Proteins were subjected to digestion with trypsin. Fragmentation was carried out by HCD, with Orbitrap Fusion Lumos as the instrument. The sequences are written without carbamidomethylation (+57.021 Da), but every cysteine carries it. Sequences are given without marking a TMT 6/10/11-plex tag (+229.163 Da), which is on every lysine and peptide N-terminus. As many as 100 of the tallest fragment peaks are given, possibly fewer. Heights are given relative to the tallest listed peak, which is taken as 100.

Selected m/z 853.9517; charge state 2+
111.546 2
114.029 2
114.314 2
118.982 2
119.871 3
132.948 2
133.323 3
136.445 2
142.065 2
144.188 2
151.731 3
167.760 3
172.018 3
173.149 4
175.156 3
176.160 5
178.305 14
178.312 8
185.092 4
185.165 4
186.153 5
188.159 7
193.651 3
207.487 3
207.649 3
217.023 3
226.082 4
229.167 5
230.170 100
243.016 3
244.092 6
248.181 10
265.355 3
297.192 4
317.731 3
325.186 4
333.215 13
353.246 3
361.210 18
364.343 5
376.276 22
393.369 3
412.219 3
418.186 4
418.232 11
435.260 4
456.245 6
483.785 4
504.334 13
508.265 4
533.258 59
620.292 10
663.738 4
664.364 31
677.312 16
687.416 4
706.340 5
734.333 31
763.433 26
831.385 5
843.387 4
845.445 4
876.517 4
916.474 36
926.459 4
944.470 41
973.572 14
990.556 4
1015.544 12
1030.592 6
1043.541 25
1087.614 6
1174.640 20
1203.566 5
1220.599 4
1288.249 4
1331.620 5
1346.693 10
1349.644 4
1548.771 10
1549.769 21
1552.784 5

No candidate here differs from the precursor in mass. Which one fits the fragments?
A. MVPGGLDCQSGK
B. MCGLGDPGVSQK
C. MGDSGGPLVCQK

C = MGDSGGPLVCQK. Matching b and y ions: 4 for A, 6 for B and 21 for C.

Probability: 0.99
Assignments:
- tag ion, 230.170
- internal-GGPL, 325.186
- a1, 333.215
- b1, 361.210
- y1, 376.276
- b2, 418.232
- y2, 504.334
- b3, 533.258
- b4, 620.292
- y3, 664.364
- b5, 677.312
- a6, 706.340
- b6, 734.333
- y4, 763.433
- b7, 831.385
- precursor-NH3++, 845.445
- y5, 876.517
- a8, 916.474
- b8-H2O, 926.459
- b8, 944.470
- y6, 973.572
- a9, 1015.544
- y7, 1030.592
- b9, 1043.541
- y8, 1087.614
- y9, 1174.640
- b10, 1203.566
- b11, 1331.620
- y11, 1346.693